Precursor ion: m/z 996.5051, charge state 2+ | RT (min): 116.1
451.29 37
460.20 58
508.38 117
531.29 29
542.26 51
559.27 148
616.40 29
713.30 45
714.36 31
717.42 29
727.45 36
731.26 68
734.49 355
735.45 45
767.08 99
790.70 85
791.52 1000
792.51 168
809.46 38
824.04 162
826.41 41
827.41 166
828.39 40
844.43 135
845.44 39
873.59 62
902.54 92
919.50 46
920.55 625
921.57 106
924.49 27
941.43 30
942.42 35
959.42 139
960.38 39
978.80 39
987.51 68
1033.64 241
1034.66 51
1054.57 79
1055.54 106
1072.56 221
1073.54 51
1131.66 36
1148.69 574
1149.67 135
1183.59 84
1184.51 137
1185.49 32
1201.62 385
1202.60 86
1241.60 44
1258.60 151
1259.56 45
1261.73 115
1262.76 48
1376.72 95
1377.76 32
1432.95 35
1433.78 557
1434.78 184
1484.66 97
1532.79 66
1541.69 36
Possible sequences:
#1 MDVNVGDIDIEGPEGK[TMTpro] [99%]
PTMs: a TMTpro tag on K16
Theoretical neutral mass: 1990.9842 Da
Mass error: +5.7 ppm
Explained intensity: 95%
Bonds covered: 13 of 15
Observed mass: 1990.996 Da
Residues whose order the peaks leave open: M1-D2, P13-E14
Fragment matches: 791.52: y5, 920.55: y6, 1148.69: y8, 1433.78: y11, 1201.62: b11, 734.49: y4, 1033.64: y7, 1072.56: b10, 1434.78: y11 iso1, 792.51: y5 iso1, 827.41: b8-NH3, 824.04: y13(2+), 1258.60: b12, 559.27: b5, 959.42: b9, 1184.51: b11-NH3, 844.43: b8, 1149.67: y8 iso1, 508.38: y2, 1261.73: y9, 1055.54: b10-NH3, 921.57: y6 iso1, 767.08: y12(2+), 1484.66: b14, 1376.72: y10, 902.54: y6-H2O, 1202.60: b11 iso1, 1183.59: b11-H2O, 1054.57: b10-H2O, 731.26: b7, 987.51: precursor-H2O(2+), 1532.79: y12, 873.59: y14(2+), 460.20: b4, 1073.54: b10 iso1, 542.26: b5-NH3, 1034.66: y7 iso1, 1262.76: y9 iso1, 1259.56: b12 iso1, 713.30: b7-H2O, 735.45: y4 iso1, 1241.60: b12-NH3, 826.41: b8-H2O, 828.39: b8-NH3 iso1, 960.38: b9 iso1, 845.44: b8 iso1, 451.29: y1, 1131.66: y8-NH3, 1541.69: b15, 942.42: b9-NH3, 1377.76: y10 iso1, 1185.49: b11-NH3 iso1, 941.43: b9-H2O, 531.29: a5, 616.40: b6

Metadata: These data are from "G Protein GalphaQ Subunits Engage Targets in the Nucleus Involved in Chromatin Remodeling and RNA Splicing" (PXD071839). Species: Homo sapiens. Experimental condition: strain: HEK293A; material: cells; extract: streptavidin pulldown of biotinylated proteins; multiplexed conditions: Galphaq(Q209L)-TurboID, Galphaq(wild type)-TurboID, TurboID-CaaX control. Protease: trypsin. Note that the data were acquired on Orbitrap Fusion with CID fragmentation. Low-resolution MS/MS; allow 0.5 m/z on fragment masses.